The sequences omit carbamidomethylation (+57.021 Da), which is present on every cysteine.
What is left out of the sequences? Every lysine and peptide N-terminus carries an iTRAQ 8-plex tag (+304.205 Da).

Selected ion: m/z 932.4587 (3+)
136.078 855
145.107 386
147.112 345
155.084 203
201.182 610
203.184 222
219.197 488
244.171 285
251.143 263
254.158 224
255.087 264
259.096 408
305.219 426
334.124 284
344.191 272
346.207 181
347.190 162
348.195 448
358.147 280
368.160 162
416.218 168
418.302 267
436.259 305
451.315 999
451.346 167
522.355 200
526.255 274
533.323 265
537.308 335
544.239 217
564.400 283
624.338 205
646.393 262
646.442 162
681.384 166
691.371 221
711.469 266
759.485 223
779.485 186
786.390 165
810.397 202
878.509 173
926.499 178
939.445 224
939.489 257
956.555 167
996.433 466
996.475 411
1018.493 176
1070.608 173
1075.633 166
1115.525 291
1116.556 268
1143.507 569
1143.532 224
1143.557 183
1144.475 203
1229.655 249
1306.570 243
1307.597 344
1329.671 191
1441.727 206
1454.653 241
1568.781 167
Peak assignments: 136.078 -> Imm-Y, 368.160 -> int. GFY, 436.259 -> b1, 451.315 -> y1, 537.308 -> b2, 564.400 -> y2, 624.338 -> b3, 711.469 -> y3, 810.397 -> b5, 939.445 -> b6, 956.555 -> y6, 996.475 -> b7, 1143.532 -> b8, 1229.655 -> y9, 1306.570 -> b9
First choice: MTSGEEGFYFIGTDSSAFLK (firm, 99%)
Mods: only the fixed ones | Molecular formula: C113[13C]14H191N27[15N]2O39S | Theoretical neutral mass: 2794.3985 Da | Matched intensity: 28% | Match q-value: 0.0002

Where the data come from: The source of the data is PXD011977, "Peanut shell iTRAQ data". The biological material was derived from Arachis hypogaea. Digestion protease: trypsin. The measurements were made on TripleTOF 5600.